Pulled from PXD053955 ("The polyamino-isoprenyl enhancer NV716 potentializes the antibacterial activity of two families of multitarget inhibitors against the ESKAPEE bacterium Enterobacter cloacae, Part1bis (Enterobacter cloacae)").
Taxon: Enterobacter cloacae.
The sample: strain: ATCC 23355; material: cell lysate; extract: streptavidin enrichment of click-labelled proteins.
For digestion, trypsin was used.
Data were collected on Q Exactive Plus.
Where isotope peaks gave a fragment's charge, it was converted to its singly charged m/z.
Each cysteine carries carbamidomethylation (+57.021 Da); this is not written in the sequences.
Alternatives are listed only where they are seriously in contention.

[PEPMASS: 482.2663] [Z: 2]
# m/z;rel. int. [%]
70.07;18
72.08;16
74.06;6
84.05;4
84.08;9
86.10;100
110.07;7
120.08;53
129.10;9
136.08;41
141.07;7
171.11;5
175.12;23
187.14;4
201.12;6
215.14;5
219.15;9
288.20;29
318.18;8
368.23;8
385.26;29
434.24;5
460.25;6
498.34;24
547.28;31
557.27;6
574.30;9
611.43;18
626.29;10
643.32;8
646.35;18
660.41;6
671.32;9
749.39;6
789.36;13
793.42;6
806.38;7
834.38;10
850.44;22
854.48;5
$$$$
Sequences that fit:
1. LGFVSGDLR, probability 0.99
Formula: C43H70N12O13; Precursor error: -0.5 ppm; Share of listed intensity explained: 51%; Cleavages seen: 7 of 8; Organism: Enterobacter cloacae; Neutral mass: 962.518 Da; Residues the ladder does not order: G6-D7
Labelled peaks: 72.08 = imm(V); 86.10 = imm(L/I); 120.08 = imm(F); 171.11 = b2; 175.12 = y1; 288.20 = y2; 318.18 = b3; 460.25 = y4; 547.28 = y5; 646.35 = y6; 793.42 = y7; 850.44 = y8